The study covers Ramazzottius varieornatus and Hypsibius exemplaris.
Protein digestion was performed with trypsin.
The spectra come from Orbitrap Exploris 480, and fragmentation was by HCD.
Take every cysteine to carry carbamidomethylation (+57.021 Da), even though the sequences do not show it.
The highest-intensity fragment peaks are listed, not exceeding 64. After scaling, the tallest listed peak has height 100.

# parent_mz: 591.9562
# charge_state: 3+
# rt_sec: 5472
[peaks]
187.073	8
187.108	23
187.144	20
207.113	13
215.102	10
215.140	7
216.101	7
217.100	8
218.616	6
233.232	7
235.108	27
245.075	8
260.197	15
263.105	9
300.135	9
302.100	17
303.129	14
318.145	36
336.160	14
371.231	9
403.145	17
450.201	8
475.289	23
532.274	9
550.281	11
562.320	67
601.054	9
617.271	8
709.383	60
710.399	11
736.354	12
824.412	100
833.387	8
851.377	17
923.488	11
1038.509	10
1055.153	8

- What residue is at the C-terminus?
  It is lysine (K).

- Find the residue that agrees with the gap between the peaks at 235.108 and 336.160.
  The gap equals 101.052 and corresponds to threonine (T), which has a residue mass of 101.048.

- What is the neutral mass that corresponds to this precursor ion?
  The neutral mass is 1772.847 Da, from (m/z − 1.00728) × 3.

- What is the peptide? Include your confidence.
  FSTLTGEDVDFSSQLK
Confidence: 99%

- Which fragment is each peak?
  824.412 is y7 | 562.320 is y5 | 709.383 is y6 | 318.145 is b3-H2O | 235.108 is b2 | 187.108 is int. DV-CO | 475.289 is y4 | 187.144 is int. TL-CO | 403.145 is int. TGED | 302.100 is int. GED | 851.377 is b8 | 260.197 is y2 | 303.129 is int. SSQ | 336.160 is b3 | 207.113 is a2 | 736.354 is b7 | 923.488 is y8 | 550.281 is b5 | 215.102 is int. DV | 1038.509 is y9 | 532.274 is b5-H2O | 263.105 is int. DF | 371.231 is y3-NH3 | 187.073 is int. GE | 450.201 is int. FSSQ | 245.075 is int. ED | 217.100 is b2-H2O | 215.140 is int. TL